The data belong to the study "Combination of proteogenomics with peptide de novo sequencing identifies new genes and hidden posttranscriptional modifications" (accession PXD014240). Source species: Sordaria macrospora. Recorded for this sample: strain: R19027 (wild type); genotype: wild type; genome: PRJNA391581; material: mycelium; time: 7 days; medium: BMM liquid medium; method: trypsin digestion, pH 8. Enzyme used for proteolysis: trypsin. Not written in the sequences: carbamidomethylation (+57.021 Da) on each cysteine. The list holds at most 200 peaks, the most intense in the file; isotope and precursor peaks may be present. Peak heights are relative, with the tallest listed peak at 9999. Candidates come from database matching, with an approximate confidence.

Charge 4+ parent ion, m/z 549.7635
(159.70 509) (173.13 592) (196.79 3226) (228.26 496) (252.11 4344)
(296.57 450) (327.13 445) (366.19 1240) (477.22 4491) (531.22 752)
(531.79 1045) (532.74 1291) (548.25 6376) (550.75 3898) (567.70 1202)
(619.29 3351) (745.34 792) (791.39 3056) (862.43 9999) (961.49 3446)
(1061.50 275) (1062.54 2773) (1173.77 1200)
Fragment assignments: 791.39: y7, 862.43: y8, 961.49: y9, 1062.54: y10, 252.11: b2, 477.22: b4, 619.29: b6, 531.22: b5-NH3, 745.34: b8-H2O
Top hit: HNPQAASGAGGDATVAANDKTDK
Match probability: 90%
Modified residues: none
Elemental formula: C88H142N30O36
Calculated mass: 2195.0203 Da
Precursor error: +2.1 ppm
Explained intensity: 60%
From protein: C-CAP/cofactor C-like domain-containing protein (SMACR_03695, A0A8S9A1S2)
Organism: Sordaria macrospora
Observed mass: 2195.025 Da